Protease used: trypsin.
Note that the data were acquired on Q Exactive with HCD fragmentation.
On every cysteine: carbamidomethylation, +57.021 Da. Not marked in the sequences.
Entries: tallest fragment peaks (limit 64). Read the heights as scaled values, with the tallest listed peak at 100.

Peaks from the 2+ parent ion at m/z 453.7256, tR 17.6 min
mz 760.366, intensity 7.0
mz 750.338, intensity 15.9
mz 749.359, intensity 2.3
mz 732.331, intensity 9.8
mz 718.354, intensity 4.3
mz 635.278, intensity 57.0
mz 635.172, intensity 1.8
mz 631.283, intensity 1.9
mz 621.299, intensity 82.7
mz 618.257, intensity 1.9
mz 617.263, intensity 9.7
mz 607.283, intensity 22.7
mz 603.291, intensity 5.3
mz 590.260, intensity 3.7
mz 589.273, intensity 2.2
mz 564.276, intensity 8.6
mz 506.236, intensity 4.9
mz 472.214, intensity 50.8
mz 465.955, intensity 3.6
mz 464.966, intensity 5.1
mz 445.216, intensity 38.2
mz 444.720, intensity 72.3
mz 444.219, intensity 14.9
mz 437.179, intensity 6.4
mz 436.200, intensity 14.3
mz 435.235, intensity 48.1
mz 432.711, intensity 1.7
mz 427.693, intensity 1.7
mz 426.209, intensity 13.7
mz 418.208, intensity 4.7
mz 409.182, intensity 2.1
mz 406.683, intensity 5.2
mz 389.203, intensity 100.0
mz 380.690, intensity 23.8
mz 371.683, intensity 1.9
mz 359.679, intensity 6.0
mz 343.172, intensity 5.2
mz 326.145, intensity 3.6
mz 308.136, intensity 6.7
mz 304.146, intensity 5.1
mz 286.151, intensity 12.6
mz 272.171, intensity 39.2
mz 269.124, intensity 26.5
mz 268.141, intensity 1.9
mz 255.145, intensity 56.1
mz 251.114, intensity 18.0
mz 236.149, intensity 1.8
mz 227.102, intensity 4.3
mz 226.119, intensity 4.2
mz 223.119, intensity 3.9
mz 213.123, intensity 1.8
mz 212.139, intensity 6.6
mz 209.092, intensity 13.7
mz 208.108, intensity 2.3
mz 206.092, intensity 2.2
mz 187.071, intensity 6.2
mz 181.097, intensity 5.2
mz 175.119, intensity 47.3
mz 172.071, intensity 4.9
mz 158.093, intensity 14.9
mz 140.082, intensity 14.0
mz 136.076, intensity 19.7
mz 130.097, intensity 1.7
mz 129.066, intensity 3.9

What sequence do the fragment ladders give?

The precursor at m/z 453.7256 with charge 2+ has a neutral mass of 905.437 Da.

Reading from the C-terminal end, the y series starts at water plus a proton (19.018):
y1 175.119: +156.101 = R
y2 272.171: +97.052 = P
y3 435.235: +163.064 = Y
y4 564.276: +129.041 = E
y5 621.299: +57.023 = G
From: last y ion; to: whole peptide (MH+); difference: 285.14 = a mass that would fit E + R, or V + W

b ladder from the N-terminus, baseline proton = 1.007:
b2 286.151: +285.144 = a mass that would fit E + R, or V + W
b3 343.172: +57.021 = G
b4 472.214: +129.042 = E
b5 635.278: +163.064 = Y
b6 732.331: +97.053 = P
Gap between the last b ion and the whole peptide (MH+, less water): 156.10 = R

So far the sequence reads <gap 285.144>GEYPR, with masses in place of the unread parts.

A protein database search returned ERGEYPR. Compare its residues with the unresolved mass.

ER accounts for the 285.144 gap (calc. 285.144).
Peptide mass: 905.436 Da (calculated).

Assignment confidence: 99%
Peak identities: {"136.076": "immonium Y", "158.093": "y1-NH3", "175.119": "y1", "187.071": "internal-GE", "255.145": "y2-NH3", "268.141": "b2-H2O", "269.124": "b2-NH3", "272.171": "y2", "286.151": "b2", "326.145": "b3-NH3", "343.172": "b3", "380.690": "y6-NH3 2+", "389.203": "y6 2+", "418.208": "y3-NH3", "435.235": "y3", "444.219": "a4", "444.720": "prec-H2O 2+", "445.216": "prec-NH3 2+", "472.214": "b4", "506.236": "internal-RGEY", "564.276": "y4", "603.291": "y5-H2O", "607.283": "a5", "617.263": "b5-H2O", "618.257": "b5-NH3", "621.299": "y5", "635.278": "b5", "732.331": "b6", "760.366": "y6-NH3"}